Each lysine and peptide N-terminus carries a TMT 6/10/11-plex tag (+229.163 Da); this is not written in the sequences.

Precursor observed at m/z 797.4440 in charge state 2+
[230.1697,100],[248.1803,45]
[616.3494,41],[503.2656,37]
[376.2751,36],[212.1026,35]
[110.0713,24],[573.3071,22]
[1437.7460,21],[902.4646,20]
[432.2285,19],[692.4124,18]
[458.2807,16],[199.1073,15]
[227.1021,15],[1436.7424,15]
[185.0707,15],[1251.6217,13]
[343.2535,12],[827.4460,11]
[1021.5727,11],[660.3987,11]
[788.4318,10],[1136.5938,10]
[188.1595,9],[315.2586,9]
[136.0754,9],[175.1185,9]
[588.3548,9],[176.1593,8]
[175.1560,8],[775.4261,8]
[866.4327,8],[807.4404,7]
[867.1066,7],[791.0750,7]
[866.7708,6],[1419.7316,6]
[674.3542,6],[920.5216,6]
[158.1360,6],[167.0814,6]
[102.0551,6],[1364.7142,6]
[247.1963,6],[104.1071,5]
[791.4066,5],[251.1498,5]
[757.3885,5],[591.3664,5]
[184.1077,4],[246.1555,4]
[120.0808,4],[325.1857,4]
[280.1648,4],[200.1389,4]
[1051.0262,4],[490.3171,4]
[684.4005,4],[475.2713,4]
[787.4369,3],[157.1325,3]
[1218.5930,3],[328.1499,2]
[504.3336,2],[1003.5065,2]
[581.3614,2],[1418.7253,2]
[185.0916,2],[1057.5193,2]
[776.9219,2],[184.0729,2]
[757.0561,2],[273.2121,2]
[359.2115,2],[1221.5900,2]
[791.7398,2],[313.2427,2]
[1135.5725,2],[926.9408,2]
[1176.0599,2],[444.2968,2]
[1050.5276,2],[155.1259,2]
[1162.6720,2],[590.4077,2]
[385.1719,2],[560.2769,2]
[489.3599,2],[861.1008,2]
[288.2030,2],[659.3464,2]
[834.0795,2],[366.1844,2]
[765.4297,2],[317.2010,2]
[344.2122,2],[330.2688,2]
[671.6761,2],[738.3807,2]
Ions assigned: 376.2751 [y1]; 504.3336 [y2]; 591.3664 [y3]; 692.4124 [y4]; 807.4404 [y5]; 920.5216 [y6]; 1021.5727 [y7]; 1136.5938 [y8]; 1251.6217 [y9]; 343.2535 [b1]; 458.2807 [b2]; 573.3071 [b3]; 674.3542 [b4]; 787.4369 [b5]; 902.4646 [b6]; 1003.5065 [b7]; 1218.5930 [b9]; 315.2586 [a1]; 788.4318 [precursor-18(2+)]; 230.1697 [cleaved tag]
Sequence: IDDTLN[Deamidated]TSQK
Assignment confidence: secure, 99%
PTMs: deamidation on N6; Molecular formula: C62[13C]8H118N14[15N]2O25; Precursor mass error: +4.5 ppm; Intensity explained: 36%; Cleavages seen: 9 of 9; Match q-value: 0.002; Source protein: Coatomer alpha subunit, putative (PF3D7_0606700, C6KSR5); Position in protein: 1025-1034; Precursor neutral mass: 1592.873 Da; Residues the ladder does not order: none

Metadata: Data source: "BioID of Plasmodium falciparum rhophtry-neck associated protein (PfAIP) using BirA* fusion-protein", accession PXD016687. The sample was sourced from Plasmodium falciparum. Digested with trypsin.